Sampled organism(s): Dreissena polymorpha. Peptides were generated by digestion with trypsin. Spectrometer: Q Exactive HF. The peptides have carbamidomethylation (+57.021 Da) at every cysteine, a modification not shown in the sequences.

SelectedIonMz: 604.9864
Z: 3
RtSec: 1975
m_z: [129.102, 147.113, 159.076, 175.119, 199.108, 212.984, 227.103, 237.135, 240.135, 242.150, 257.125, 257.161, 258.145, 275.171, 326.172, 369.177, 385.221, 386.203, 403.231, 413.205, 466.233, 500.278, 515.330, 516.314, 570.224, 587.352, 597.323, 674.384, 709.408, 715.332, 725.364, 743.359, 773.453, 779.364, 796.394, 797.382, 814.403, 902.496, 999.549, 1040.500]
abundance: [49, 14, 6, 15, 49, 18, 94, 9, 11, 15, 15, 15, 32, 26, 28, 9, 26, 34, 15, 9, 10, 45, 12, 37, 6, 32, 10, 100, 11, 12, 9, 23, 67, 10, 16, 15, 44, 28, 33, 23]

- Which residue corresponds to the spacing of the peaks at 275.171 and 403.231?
  Observed difference: 128.060. Matching residue: glutamine (Q). Residue mass: 128.059.

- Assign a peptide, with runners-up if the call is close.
  VKDNTGAGAPEVSALQQK (99%)

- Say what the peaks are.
  129.102 [y(1)-H2O], 147.113 [y(1)], 159.076 [internal-TG], 199.108 [internal-PE-CO], 227.103 [internal-PE], 242.150 [internal-LQ], 257.125 [internal-QQ], 257.161 [y(2)-H2O], 258.145 [y(2)-NH3], 275.171 [y(2)], 326.172 [b(3)-NH3], 385.221 [y(3)-H2O], 386.203 [y(3)-NH3], 403.231 [y(3)], 413.205 [internal-PEVS], 500.278 [y(9)^2+], 516.314 [y(4)], 587.352 [y(5)], 597.323 [internal-PEVSAL], 674.384 [y(6)], 725.364 [b(8)-H2O], 773.453 [y(7)], 796.394 [b(9)-H2O], 797.382 [b(9)-NH3], 814.403 [b(9)], 902.496 [y(8)], 999.549 [y(9)], 1040.500 [b(11)]

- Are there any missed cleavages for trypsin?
  1, namely after K2.

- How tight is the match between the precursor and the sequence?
  Theoretical m/z = 604.9865, thus error = -0.2 ppm.